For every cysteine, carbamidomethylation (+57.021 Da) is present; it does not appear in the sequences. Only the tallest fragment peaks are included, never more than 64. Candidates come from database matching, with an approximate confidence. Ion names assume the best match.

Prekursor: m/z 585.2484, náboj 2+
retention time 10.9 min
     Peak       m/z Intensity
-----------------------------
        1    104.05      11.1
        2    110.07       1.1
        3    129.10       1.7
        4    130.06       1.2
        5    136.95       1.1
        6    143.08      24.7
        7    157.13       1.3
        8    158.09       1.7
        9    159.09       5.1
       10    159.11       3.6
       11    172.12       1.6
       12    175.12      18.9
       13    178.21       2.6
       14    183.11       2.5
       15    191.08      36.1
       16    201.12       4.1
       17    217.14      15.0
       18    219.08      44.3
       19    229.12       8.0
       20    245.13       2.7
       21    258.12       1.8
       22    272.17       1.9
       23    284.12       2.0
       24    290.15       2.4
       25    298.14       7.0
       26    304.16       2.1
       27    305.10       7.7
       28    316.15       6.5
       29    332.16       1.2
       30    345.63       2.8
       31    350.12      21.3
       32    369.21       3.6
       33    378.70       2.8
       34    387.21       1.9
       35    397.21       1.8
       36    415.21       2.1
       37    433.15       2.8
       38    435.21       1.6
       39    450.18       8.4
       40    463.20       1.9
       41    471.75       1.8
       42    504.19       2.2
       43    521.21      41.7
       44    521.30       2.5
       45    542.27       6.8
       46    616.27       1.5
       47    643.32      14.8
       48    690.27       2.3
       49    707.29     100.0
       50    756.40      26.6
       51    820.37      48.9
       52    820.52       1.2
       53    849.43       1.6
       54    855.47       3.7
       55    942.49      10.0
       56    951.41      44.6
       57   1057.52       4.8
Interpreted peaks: 175.12 -> y1 +R, 290.15 -> y2 +D, 450.18 -> y3 +C, 521.21 -> y4 +A, 707.29 -> y5 +W, 820.37 -> y6 +L, 951.41 -> y7 +M, 219.08 -> b2 +SM, 350.12 -> b3 +M, 463.20 -> b4 +L, 158.09 -> y1-NH3, 433.15 -> y3-NH3, 504.19 -> y4-NH3, 690.27 -> y5-NH3, 345.63 -> y5-NH3^2, 191.08 -> a2, 435.21 -> a4, 217.14 -> ML-CO internal, 245.13 -> ML internal, 104.05 -> immonium M, 159.09 -> immonium W
Candidate sequences:
* SMMLWACDR (0.99)
Mods: only the fixed ones; Molecular formula: C48H76N14O14S3; Precursor mass error: -0.4 ppm; Backbone bonds with an ion: 7 of 8; Precursor neutral mass: 1168.482 Da

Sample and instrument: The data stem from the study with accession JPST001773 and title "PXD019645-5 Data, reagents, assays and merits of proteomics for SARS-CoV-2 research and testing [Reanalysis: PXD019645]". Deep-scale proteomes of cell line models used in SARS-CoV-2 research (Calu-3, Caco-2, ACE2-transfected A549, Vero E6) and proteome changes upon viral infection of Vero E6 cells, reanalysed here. Digestion enzyme: trypsin. Acquisition instrument: Orbitrap Fusion Lumos.